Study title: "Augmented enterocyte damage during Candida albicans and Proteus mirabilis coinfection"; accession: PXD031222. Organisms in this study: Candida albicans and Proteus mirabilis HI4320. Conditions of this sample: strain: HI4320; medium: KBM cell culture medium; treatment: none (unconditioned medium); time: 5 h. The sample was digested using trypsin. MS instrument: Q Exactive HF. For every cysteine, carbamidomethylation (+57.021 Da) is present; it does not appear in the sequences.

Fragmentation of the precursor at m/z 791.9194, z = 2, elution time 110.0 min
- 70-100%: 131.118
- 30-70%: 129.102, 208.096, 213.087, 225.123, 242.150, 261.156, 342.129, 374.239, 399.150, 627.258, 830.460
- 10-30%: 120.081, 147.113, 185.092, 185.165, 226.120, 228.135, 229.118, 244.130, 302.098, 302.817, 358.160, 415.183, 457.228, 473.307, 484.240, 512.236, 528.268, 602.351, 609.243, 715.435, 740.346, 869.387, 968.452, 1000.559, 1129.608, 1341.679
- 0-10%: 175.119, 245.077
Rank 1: LQPDEGIDIEVLNK - confident
Formula: C69H115N17O25
Mass error: -0.5 ppm
Bond coverage: 10 of 13
Protein's organism: Proteus mirabilis
Observed mass: 1581.824 Da
Order not shown by the fragments: L1-Q2, P3-D4, G6-I7
Ion assignments:
- y1, 147.113
- y2, 261.156
- y3, 374.239
- y4, 473.307
- y5, 602.351
- y6, 715.435
- y7, 830.460
- y9, 1000.559
- y10, 1129.608
- y12, 1341.679
- b2, 242.150
- y1-H2O, 129.102
- y2-NH3, 244.130
- b2-NH3, 225.123
- int. DEG, 302.098
- int. PDE, 342.129
- int. DIE, 358.160
- int. PDEG, 399.150
- int. DEGI, 415.183
- int. DIEV, 457.228
- int. PDEGI, 512.236
- int. PDEGID, 627.258